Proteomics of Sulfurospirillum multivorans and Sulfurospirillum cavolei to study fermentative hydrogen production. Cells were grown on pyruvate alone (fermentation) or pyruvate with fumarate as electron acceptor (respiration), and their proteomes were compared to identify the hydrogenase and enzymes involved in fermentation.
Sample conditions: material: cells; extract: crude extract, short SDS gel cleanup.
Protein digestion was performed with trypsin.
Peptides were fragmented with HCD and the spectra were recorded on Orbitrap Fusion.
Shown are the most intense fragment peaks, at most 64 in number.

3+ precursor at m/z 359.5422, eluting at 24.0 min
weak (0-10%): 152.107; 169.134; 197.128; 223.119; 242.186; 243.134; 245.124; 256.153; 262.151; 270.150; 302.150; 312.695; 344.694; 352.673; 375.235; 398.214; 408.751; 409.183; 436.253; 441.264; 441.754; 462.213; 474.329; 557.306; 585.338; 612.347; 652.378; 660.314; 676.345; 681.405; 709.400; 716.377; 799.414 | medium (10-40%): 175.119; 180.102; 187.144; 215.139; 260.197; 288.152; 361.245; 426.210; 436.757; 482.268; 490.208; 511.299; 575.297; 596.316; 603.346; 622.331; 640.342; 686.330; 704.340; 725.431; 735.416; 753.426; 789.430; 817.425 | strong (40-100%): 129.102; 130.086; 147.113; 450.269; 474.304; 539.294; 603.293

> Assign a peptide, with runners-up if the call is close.
LM[+15.9949]RGEITIK
ID confidence: secure

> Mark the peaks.
129.102	y1-18
130.086	y1-17
147.113	y1
197.128	b2-64
242.186	y2-18
260.197	y2
302.150	b5(2+)
361.245	y3
408.751	y7(2+)
450.269	y8-64(2+)
474.329	y4
482.268	y8(2+)
490.208	int. M[+15.9949]RGE
539.294	b5-64
575.297	a5
603.293	b5
652.378	b6-64
716.377	b6
753.426	b7-64
789.430	a7
799.414	b7-18
817.425	b7

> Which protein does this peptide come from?
Aldehyde oxidoreductase (SMUL_2101, A0AA86AMD8, Sulfurospirillum multivorans), residues 155 to 163.

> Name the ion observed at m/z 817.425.
The peak at m/z 817.425 is b7: the first 7 residues (LMRGEIT), charge 1+.